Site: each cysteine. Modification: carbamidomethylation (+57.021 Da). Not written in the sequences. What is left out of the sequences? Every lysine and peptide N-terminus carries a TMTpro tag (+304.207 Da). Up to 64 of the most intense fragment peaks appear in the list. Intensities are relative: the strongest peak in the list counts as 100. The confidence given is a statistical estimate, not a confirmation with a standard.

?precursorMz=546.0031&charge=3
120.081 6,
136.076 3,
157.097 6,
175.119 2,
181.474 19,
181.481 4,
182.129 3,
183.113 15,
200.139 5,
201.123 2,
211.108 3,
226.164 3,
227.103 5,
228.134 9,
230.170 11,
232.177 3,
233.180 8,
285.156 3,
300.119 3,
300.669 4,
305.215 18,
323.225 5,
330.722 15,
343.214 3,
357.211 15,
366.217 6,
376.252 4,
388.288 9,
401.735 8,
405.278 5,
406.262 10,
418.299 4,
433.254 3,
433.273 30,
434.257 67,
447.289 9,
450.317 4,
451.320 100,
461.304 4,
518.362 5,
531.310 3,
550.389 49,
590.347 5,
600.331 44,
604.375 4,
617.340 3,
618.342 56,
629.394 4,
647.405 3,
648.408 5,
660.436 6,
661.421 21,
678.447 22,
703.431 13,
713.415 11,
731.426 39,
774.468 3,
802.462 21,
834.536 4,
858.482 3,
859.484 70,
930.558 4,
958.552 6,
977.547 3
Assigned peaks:
- y1 +K, 451.320
- y1++, 226.164
- y2 +V, 550.389
- y3 +Q, 678.447
- y5 +GV, 834.536
- b1 +E, 434.257
- b2 +P, 531.310
- b3 +S, 618.342
- b4 +L, 731.426
- b5 +A, 802.462
- b6 +G, 859.484
- b7 +V, 958.552
- y3-H2O, 660.436
- y3-NH3, 661.421
- b3-H2O, 600.331
- b4-H2O, 713.415
- a1, 406.262
- a3, 590.347
- a4, 703.431
- a5, 774.468
- a7, 930.558
- internal GV, 157.097
- internal SL-H2O, 183.113
- internal VQ-CO, 200.139
- internal SL, 201.123
- internal VQ, 228.134
- internal GVQ, 285.156
- intact tag, 305.215
Interpretation: EPSLAGVQVK [confident, 99%]
PTMs: only the fixed ones
Formula: C61[13C]14H128N14[15N]4O21
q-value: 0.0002
Protein: Histone deacetylase 4 (Hdac4, Q6NZM9)
Residues: 547-556
Taxon: Mus musculus
Observed mass: 1634.987 Da

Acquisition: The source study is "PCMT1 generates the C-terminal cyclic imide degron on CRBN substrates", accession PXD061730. Organisms in this study: Homo sapiens and Mus musculus. The study tests whether the enzyme PCMT1 forms the C-terminal cyclic imide degron recognised by cereblon (CRBN), and how PCMT1 and CRBN regulate substrates such as GLUL and PPA1. The deposited runs are high-pH fractions of one TMT-multiplexed proteome of hippocampus from wild-type and Crbn knockout mice, with 4 mice per genotype. Sample details: run type: fraction series; material: hippocampus; tmt channels: wild type and Crbn knockout mice (4 each); fraction: 10. The protease used was trypsin. Recorded with HCD fragmentation (instrument: Orbitrap Eclipse).